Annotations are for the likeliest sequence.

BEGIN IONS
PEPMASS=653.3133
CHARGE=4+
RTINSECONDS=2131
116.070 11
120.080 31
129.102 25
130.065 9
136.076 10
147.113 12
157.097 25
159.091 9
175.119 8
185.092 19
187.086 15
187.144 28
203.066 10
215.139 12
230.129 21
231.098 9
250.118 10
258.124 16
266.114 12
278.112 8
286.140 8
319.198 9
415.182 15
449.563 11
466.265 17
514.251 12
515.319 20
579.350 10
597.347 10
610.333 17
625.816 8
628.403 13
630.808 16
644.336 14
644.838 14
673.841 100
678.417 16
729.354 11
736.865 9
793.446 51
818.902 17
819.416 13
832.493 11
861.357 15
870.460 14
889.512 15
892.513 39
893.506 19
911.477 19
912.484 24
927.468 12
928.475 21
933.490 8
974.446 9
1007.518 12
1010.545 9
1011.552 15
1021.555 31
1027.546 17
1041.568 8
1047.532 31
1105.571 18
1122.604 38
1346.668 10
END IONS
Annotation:
175.119: y1
597.347: y5
870.460: y7
1007.518: y8
1346.668: y11
673.841: y11++
449.563: y11+++
818.902: y13++
861.357: b7
974.446: b8
120.080: immonium F
159.091: immonium W
Best hit: EKGEC(cam)WAIFE(me)PNQHC(cam)IHITAR
Reliability: 0.40

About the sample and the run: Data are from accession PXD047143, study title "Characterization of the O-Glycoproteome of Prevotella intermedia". Sample source (organism): Prevotella intermedia ATCC 25611 = DSM 20706. Prevotella intermedia was fractionated into membrane, soluble, detergent-extracted inner membrane and outer membrane vesicle samples to characterise its O-glycoproteome. Some membrane and vesicle samples were partially deglycosylated with trifluoromethanesulfonic acid. Proteins were separated by SDS-PAGE into 12 gel segments, digested and analysed by LC-MS/MS. Sample conditions: strain: ATCC 25611. Peptides were produced with trypsin as the protease. Instrument | Orbitrap Fusion Lumos.